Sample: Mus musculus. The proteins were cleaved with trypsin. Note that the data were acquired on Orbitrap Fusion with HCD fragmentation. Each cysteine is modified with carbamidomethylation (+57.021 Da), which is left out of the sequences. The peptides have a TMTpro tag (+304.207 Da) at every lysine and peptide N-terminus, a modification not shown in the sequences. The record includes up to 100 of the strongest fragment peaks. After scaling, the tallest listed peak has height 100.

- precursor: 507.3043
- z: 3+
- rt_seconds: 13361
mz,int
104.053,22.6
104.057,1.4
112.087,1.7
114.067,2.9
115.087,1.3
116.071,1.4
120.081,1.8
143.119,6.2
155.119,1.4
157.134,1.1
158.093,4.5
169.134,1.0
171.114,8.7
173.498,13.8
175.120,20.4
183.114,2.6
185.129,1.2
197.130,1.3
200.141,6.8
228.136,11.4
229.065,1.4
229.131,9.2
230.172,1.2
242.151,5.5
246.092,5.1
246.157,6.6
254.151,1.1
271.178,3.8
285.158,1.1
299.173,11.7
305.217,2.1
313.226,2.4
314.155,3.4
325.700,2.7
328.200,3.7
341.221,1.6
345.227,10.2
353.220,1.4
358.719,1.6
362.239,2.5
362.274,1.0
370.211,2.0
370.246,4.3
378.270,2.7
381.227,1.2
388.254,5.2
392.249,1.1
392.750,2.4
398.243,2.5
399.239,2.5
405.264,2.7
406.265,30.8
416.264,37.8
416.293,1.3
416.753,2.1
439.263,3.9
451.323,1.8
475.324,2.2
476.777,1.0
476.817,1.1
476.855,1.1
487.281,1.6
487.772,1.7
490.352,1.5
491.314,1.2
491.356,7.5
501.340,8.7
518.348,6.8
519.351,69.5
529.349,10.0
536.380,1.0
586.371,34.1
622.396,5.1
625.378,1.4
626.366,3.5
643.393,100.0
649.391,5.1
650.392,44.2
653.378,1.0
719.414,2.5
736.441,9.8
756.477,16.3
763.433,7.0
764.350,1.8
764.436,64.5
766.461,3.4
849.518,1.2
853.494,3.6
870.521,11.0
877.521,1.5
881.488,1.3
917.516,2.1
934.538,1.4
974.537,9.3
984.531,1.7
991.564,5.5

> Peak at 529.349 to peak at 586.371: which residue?
gap=57.022; residue=glycine (G); residue mass=57.021

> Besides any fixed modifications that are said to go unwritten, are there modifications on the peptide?
No, there is none to report.

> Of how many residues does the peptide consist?
Residues: 12.

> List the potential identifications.
* TLMNLGGLAVAR [confident]

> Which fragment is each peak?
104.053,imm(M)
112.087,imm(R-NH3)
143.119,int. LG-CO
157.134,int. LA-CO
158.093,y1-NH3
171.114,int. LG
175.120,y1
185.129,int. LA
200.141,int. NL-CO
228.136,int. NL
229.131,y2-NH3
242.151,int. GLA
246.092,int. MN
246.157,y2
285.158,int. NLG
299.173,int. GGLA
305.217,whole tag
328.200,y3-NH3
341.221,int. LGGL
345.227,y3
378.270,a1
399.239,y4-NH3
406.265,b1
416.264,y4
491.356,a2
501.340,b2-H2O
519.351,b2
529.349,y5
586.371,y6
622.396,a3
626.366,y7-NH3
643.393,y7
650.392,b3
736.441,a4
756.477,y8
764.436,b4
853.494,y9-NH3
870.521,y9
877.521,b5
917.516,b6-NH3
934.538,b6
974.537,b7-NH3
984.531,y10-NH3
991.564,b7